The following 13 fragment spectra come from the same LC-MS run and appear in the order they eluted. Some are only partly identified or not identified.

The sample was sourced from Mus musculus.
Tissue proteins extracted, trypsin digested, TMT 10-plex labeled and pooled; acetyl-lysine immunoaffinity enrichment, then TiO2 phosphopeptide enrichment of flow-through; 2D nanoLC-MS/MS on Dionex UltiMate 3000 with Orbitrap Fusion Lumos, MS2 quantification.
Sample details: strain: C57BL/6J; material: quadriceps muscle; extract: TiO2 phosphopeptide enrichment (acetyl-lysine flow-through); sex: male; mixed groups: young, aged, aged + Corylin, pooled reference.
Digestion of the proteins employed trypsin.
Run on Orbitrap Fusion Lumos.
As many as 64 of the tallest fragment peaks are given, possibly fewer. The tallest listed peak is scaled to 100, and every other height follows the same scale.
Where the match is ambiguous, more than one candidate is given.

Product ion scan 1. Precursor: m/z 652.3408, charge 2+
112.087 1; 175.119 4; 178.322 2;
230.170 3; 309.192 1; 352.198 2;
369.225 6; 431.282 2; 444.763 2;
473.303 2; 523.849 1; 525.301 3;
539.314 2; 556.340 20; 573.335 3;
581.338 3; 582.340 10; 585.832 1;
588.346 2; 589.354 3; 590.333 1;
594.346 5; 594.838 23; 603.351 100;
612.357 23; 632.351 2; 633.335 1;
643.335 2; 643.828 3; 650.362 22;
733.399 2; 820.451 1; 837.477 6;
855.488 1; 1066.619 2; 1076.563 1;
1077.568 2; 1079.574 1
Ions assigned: 175.12 (y1) | 369.23 (y3) | 650.36 (y6) | 473.30 (b2) | 352.20 (y3-NH3) | 632.35 (y6-H2O) | 633.34 (y6-NH3) | 733.40 (y7-H3PO4) | 556.34 (b3-H3PO4) | 837.48 (b6-H3PO4) | 603.35 (p-H3PO4²⁺) | 643.34 (p-H2O²⁺) | 643.83 (p-NH3²⁺) | 112.09 (imm R-NH3) | 230.17 (intact tag)
Shortlist:
- (+229.16)-SRT(+79.97)PPSPPR: 98%

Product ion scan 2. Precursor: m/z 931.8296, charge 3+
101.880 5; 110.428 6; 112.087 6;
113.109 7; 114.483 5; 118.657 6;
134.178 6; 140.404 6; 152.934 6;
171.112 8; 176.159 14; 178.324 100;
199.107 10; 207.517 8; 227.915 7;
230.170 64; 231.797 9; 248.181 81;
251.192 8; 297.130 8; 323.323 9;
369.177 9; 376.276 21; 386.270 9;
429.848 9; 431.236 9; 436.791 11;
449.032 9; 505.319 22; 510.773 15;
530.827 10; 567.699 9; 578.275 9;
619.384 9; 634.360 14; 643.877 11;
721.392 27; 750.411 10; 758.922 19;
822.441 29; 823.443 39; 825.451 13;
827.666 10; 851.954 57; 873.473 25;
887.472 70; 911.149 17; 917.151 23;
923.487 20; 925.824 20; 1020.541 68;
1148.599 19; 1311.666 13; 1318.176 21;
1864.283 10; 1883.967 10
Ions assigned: 376.28 (y1) | 505.32 (y2) | 634.36 (y3) | 721.39 (y4) | 822.44 (y5) | 923.49 (y6) | 1020.54 (y7) | 510.77 (y7²⁺) | 1148.60 (y9) | 386.27 (b1) | 436.79 (b3²⁺) | 530.83 (b5²⁺) | 643.88 (b7²⁺) | 758.92 (b9²⁺) | 823.44 (b10²⁺) | 851.95 (b11²⁺) | 887.47 (b12²⁺) | 750.41 (b9-NH3²⁺) | 925.82 (p-H2O³⁺) | 171.11 (int TP-CO) | 199.11 (int TP) | 112.09 (imm R-NH3) | 230.17 (intact tag)
Shortlist:
- (+229.16)-RK(+229.16)ESTPETEEGAPTTSEEK(+229.16): 99%

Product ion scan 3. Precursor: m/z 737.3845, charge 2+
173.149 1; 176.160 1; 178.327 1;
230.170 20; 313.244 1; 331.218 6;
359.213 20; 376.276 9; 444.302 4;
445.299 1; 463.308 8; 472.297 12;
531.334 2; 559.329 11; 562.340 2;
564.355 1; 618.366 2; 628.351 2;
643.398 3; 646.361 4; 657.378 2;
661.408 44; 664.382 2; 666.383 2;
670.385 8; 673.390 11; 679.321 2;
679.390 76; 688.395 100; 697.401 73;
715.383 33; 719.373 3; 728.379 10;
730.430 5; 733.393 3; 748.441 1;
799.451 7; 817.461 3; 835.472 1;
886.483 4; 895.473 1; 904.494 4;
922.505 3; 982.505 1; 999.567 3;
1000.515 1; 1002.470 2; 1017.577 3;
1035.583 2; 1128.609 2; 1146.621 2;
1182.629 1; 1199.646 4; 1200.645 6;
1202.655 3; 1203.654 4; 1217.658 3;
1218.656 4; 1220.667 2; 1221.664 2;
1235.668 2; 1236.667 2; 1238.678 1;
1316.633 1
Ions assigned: 376.28 (y1) | 463.31 (y2) | 564.36 (y3) | 661.41 (y4) | 1002.47 (y7) | 359.21 (b1) | 472.30 (b2) | 559.33 (b3) | 646.36 (b4) | 445.30 (y2-H2O) | 643.40 (y4-H2O) | 730.43 (y5-H3PO4) | 817.46 (y6-H3PO4) | 904.49 (y7-H3PO4) | 1017.58 (y8-H3PO4) | 628.35 (b4-H2O) | 715.38 (b5-H3PO4) | 1000.52 (b8-H3PO4) | 331.22 (a1) | 444.30 (a2) | 531.33 (a3) | 618.37 (a4) | 688.40 (p-H3PO4²⁺) | 728.38 (p-H2O²⁺) | 230.17 (intact tag)
Shortlist:
- (+229.16)-EISSS(+79.97)PTSK(+229.16): 95%

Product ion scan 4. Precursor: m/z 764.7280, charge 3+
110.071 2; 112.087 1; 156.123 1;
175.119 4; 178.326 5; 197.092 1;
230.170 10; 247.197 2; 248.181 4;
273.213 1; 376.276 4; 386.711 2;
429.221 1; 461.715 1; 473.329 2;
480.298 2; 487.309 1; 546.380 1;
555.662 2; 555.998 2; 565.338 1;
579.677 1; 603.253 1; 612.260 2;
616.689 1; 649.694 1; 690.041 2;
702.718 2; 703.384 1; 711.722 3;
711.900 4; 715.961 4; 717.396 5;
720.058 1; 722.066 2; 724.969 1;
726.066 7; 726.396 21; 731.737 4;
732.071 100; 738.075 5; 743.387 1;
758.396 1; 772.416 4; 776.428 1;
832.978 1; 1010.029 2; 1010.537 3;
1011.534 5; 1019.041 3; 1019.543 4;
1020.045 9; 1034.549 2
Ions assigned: 175.12 (y1) | 772.42 (b5) | 386.71 (b5²⁺) | 565.34 (b6²⁺) | 776.43 (b10²⁺) | 832.98 (b11²⁺) | 429.22 (y4-H3PO4) | 711.90 (y11-H3PO4²⁺) | 717.40 (b9-NH3²⁺) | 1010.54 (b15-H3PO4²⁺) | 273.21 (a1) | 732.07 (p-H3PO4³⁺) | 112.09 (imm R-NH3) | 230.17 (intact tag)
Shortlist:
- (+229.16)-AAREDK(+229.16)GTYTITAS(+79.97)NR: 75%
- (+229.16)-AAREDK(+229.16)GTYTIT(+79.97)ASNR: 15%

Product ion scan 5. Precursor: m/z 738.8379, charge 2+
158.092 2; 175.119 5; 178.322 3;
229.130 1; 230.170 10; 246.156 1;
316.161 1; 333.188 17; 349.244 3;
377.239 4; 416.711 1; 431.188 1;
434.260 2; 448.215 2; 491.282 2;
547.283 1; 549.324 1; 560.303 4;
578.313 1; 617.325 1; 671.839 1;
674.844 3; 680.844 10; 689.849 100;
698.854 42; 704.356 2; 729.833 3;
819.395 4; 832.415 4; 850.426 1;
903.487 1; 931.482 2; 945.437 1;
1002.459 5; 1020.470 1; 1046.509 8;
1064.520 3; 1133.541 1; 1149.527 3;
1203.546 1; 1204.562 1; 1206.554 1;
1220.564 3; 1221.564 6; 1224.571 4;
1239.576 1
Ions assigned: 175.12 (y1) | 246.16 (y2) | 333.19 (y3) | 448.22 (y4) | 547.28 (y5) | 819.40 (y8) | 377.24 (b1) | 434.26 (b2) | 491.28 (b3) | 158.09 (y1-NH3) | 229.13 (y2-NH3) | 316.16 (y3-NH3) | 431.19 (y4-NH3) | 945.44 (y10-H3PO4) | 1002.46 (y11-H3PO4) | 560.30 (b4-H3PO4) | 617.33 (b5-H3PO4) | 704.36 (b6-H3PO4) | 832.42 (b7-H3PO4) | 931.48 (b8-H3PO4) | 1046.51 (b9-H3PO4) | 1133.54 (b10-H3PO4) | 349.24 (a1) | 689.85 (p-H3PO4²⁺) | 729.83 (p-H2O²⁺) | 230.17 (intact tag)
Shortlist:
- (+229.16)-FGGS(+79.97)GSQVDSAR: 80%
- (+229.16)-FGGSGS(+79.97)QVDSAR: 15%

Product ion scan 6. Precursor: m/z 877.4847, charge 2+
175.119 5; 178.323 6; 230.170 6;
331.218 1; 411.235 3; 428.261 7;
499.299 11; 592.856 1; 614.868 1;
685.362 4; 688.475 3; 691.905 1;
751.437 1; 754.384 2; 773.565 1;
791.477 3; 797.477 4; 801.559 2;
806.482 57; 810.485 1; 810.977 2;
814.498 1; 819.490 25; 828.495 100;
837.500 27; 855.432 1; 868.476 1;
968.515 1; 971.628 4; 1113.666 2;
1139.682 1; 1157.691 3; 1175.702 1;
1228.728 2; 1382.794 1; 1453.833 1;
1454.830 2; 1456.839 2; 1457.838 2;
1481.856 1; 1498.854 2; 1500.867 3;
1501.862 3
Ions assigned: 175.12 (y1) | 428.26 (y4) | 499.30 (y5) | 685.36 (y7) | 331.22 (b1) | 688.48 (b2) | 801.56 (b3) | 411.24 (y4-NH3) | 754.38 (y8-H3PO4) | 855.43 (y9-H3PO4) | 968.52 (y10-H3PO4) | 971.63 (b5-H3PO4) | 1157.69 (b7-H3PO4) | 1228.73 (b8-H3PO4) | 614.87 (b8-H3PO4²⁺) | 1382.79 (b10-H3PO4) | 691.91 (b10-H3PO4²⁺) | 773.57 (a3) | 828.50 (p-H3PO4²⁺) | 868.48 (p-H2O²⁺) | 230.17 (intact tag)
Shortlist:
- (+229.16)-TK(+229.16)LTS(+79.97)GEAPGVR: 90%
- (+229.16)-TK(+229.16)LT(+79.97)SGEAPGVR: 10%

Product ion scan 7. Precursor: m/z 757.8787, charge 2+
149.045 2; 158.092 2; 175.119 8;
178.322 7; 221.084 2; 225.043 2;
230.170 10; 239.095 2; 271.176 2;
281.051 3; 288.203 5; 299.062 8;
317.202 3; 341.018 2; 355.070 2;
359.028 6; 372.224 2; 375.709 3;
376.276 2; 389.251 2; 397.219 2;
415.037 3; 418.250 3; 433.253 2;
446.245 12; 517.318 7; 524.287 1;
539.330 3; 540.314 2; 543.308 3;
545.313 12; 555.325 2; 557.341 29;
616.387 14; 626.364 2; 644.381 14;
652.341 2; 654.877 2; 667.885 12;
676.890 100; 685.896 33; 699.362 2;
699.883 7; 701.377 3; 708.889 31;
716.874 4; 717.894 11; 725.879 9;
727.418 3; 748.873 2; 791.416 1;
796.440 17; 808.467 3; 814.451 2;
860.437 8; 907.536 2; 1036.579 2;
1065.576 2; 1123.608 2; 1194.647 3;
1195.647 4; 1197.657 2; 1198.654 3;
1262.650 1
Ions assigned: 175.12 (y1) | 288.20 (y2) | 389.25 (y3) | 557.34 (y5) | 317.20 (b1) | 446.25 (b2) | 545.31 (b3) | 644.38 (b4) | 791.42 (b5) | 158.09 (y1-NH3) | 271.18 (y2-NH3) | 372.22 (y3-NH3) | 539.33 (y5-H2O) | 540.31 (y5-NH3) | 727.42 (b5-CH4SO) | 860.44 (b6-H3PO4) | 418.25 (a2) | 517.32 (a3) | 616.39 (a4) | 708.89 (p-H3PO4²⁺) | 725.88 (p-CH4SO²⁺) | 748.87 (p-H2O²⁺) | 230.17 (intact tag)
Shortlist:
- (+229.16)-SEVVM(+15.99)S(+79.97)PATLR: 99%

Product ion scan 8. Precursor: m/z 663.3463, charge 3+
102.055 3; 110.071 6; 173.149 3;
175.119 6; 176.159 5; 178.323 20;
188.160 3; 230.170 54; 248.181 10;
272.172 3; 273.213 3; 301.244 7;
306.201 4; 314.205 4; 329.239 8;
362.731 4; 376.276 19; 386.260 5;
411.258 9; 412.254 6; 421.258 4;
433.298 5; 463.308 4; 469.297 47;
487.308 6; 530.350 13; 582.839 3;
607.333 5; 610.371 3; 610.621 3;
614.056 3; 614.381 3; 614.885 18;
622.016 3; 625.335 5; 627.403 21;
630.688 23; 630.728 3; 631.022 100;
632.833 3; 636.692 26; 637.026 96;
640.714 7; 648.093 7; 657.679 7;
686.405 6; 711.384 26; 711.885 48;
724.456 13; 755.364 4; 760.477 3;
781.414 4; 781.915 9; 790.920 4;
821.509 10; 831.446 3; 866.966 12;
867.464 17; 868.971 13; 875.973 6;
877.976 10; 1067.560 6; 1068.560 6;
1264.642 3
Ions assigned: 376.28 (y1) | 433.30 (y2) | 530.35 (y3) | 627.40 (y4) | 314.21 (y4²⁺) | 724.46 (y5) | 362.73 (y5²⁺) | 821.51 (y6) | 411.26 (y6²⁺) | 1067.56 (y8) | 711.38 (y11²⁺) | 329.24 (b1) | 386.26 (b2) | 610.37 (y4-NH3) | 781.41 (y13-H3PO4²⁺) | 469.30 (b3-H3PO4) | 412.25 (b6-H3PO4²⁺) | 301.24 (a1) | 630.69 (p-H3PO4³⁺) | 230.17 (intact tag) | 1068.56 (y8 M+1)
Shortlist:
- (+229.16)-VGT(+79.97)PTRPC(+45.99)PPPPGK(+229.16): 95%

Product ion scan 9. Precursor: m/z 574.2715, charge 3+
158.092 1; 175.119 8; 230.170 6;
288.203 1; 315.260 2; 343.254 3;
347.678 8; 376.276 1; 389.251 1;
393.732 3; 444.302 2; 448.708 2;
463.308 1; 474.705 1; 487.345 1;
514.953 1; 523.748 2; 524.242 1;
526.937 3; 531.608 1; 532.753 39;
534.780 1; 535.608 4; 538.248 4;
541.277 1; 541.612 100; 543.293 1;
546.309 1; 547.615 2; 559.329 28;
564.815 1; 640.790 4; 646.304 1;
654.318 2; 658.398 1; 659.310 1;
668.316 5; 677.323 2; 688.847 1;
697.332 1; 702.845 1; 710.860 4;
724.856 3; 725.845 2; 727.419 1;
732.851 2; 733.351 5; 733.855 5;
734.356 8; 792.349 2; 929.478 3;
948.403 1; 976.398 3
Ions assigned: 175.12 (y1) | 288.20 (y2) | 389.25 (y3) | 538.25 (y4) | 347.68 (y5²⁺) | 448.71 (y7²⁺) | 343.25 (b1) | 444.30 (b2) | 559.33 (b3) | 658.40 (b4) | 158.09 (y1-NH3) | 677.32 (y5-NH3) | 792.35 (y6-NH3) | 532.75 (y9-H3PO4²⁺) | 640.79 (y11-H3PO4²⁺) | 727.42 (b5-H3PO4) | 929.48 (b7-H3PO4) | 543.29 (b8-H3PO4²⁺) | 668.32 (b10-H3PO4²⁺) | 724.86 (b11-H3PO4²⁺) | 315.26 (a1) | 541.61 (p-H3PO4³⁺) | 230.17 (intact tag)
Shortlist:
- (+229.16)-ITDVS(+79.97)SDRC(+45.99)TIR: 90%
- (+229.16)-ITDVSS(+79.97)DRC(+45.99)TIR: 5%

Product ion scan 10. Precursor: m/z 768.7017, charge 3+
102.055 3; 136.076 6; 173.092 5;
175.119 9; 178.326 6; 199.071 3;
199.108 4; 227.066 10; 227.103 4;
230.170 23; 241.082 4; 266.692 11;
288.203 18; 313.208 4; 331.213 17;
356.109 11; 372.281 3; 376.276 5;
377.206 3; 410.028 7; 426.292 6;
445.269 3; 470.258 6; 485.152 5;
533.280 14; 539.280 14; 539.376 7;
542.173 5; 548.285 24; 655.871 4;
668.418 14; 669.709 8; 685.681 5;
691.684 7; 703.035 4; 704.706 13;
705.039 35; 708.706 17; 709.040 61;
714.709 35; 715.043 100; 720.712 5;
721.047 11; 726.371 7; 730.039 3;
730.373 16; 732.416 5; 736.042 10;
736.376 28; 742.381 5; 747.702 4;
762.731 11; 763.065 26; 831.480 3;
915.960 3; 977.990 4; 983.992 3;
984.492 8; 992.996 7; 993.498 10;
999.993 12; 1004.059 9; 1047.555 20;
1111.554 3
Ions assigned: 175.12 (y1) | 266.69 (y2²⁺) | 331.21 (y3²⁺) | 470.26 (y5²⁺) | 377.21 (b1) | 732.42 (b4) | 1111.55 (b7) | 548.29 (y7-H3PO4²⁺) | 426.29 (b2-CH4SO) | 539.38 (b3-CH4SO) | 668.42 (b4-CH4SO) | 831.48 (b5-CH4SO) | 1047.56 (b7-CH4SO) | 736.04 (p-H3PO4³⁺) | 102.06 (imm E) | 136.08 (imm Y) | 230.17 (intact tag)
Shortlist:
- (+229.16)-M(+15.99)LLEYTDSS(+79.97)YDEK(+229.16)R: 50%
- (+229.16)-M(+15.99)LLEYTDS(+79.97)SYDEK(+229.16)R: 40%
- another sequence or form: 10%

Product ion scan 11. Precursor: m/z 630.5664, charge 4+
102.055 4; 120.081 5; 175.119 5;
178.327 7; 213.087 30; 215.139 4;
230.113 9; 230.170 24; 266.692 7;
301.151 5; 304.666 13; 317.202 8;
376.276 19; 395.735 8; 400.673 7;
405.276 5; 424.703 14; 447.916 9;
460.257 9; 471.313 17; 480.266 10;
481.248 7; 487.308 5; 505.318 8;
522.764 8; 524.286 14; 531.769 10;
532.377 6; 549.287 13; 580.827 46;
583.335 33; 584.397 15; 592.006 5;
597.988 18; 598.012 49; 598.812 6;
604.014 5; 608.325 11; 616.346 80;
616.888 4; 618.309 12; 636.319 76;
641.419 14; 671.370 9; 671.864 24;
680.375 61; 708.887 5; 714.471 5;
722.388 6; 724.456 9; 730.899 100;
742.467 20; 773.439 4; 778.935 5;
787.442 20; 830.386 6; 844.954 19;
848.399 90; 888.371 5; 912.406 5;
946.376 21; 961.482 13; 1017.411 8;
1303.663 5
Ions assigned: 175.12 (y1) | 532.38 (y2) | 266.69 (y2²⁺) | 395.74 (y4²⁺) | 460.26 (y5²⁺) | 524.29 (y6²⁺) | 580.83 (y7²⁺) | 616.35 (y8²⁺) | 680.38 (y9²⁺) | 730.90 (y10²⁺) | 787.44 (y11²⁺) | 844.95 (y12²⁺) | 317.20 (b1) | 480.27 (b2) | 946.38 (b6) | 773.44 (y4-NH3) | 671.37 (y9-H2O²⁺) | 671.86 (y9-NH3²⁺) | 722.39 (y10-NH3²⁺) | 778.94 (y11-NH3²⁺) | 549.29 (b3-H3PO4) | 636.32 (b4-H3PO4) | 848.40 (b6-H3PO4) | 961.48 (b7-H3PO4) | 213.09 (int PD) | 215.14 (int IT) | 230.11 (int TQ) | 301.15 (int TQA) | 487.31 (int EK(+229.16)) | 102.06 (imm E) | 230.17 (intact tag)
Shortlist:
- (+229.16)-SYS(+79.97)SPDITQALQEEEK(+229.16)R: 55%
- (+229.16)-SYSS(+79.97)PDITQALQEEEK(+229.16)R: 45%

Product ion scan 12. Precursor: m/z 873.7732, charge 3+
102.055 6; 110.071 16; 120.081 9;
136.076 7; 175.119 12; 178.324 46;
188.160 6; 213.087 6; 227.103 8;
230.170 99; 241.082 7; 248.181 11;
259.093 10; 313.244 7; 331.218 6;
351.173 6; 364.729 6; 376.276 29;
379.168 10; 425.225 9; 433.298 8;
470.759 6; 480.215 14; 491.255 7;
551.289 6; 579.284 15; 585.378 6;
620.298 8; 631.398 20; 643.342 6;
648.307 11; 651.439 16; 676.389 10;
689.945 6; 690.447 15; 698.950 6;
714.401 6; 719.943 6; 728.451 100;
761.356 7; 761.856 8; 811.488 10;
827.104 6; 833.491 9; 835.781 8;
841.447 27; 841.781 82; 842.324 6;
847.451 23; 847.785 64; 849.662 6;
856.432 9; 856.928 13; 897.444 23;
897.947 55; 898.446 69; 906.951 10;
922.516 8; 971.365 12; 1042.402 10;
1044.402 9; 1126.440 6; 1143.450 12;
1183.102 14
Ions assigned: 376.28 (y1) | 433.30 (y2) | 631.40 (y4) | 728.45 (y5) | 364.73 (y5²⁺) | 379.17 (b1) | 480.22 (b2) | 579.28 (b3) | 842.32 (b5) | 971.37 (b6) | 1042.40 (b7) | 1143.45 (b8) | 811.49 (y6-H3PO4) | 689.95 (y9-H3PO4²⁺) | 897.44 (b12-H3PO4²⁺) | 351.17 (a1) | 551.29 (a3) | 102.06 (imm E) | 230.17 (intact tag)
Shortlist:
- (+229.16)-C(+45.99)TVC(+45.99)NEATPIK(+229.16)T(+79.97)PPTGK(+229.16): 98%

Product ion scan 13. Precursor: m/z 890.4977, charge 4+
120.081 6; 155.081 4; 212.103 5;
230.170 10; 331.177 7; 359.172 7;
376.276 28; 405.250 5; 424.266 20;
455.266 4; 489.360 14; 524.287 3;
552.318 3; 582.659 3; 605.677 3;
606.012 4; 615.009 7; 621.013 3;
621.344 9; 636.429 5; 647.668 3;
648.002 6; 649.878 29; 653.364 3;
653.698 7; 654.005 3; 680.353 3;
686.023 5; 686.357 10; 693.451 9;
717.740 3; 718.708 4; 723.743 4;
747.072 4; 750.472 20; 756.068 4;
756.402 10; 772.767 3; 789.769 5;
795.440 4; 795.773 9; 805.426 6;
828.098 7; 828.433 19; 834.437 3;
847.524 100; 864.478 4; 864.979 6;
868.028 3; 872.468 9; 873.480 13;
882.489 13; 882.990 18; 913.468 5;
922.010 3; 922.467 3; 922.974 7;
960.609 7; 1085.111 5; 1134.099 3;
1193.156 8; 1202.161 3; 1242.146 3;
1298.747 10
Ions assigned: 376.28 (y1) | 489.36 (y2) | 636.43 (y3) | 693.45 (y4) | 750.47 (y5) | 847.52 (y6) | 424.27 (y6²⁺) | 960.61 (y7) | 872.47 (b5) | 686.02 (b14³⁺) | 756.07 (b16³⁺) | 1298.75 (b7-H3PO4) | 649.88 (b7-H3PO4²⁺) | 882.49 (b12-H3PO4²⁺) | 922.47 (b12-H2O²⁺) | 1242.15 (b18-NH3²⁺) | 155.08 (int PG) | 212.10 (int PGG) | 359.17 (int PGGF) | 405.25 (int PPPL) | 455.27 (int PPLF) | 552.32 (int PPPLF) | 120.08 (imm F) | 230.17 (intact tag) | 686.36 (b14³⁺ M+1) | 756.40 (b16³⁺ M+1) | 882.99 (b12-H3PO4²⁺ M+1)
Shortlist:
- (+229.16)-IREEDK(+229.16)S(+79.97)PPPSSPPPLFSVIPGGFIK(+229.16): 85%
- another sequence or form: 15%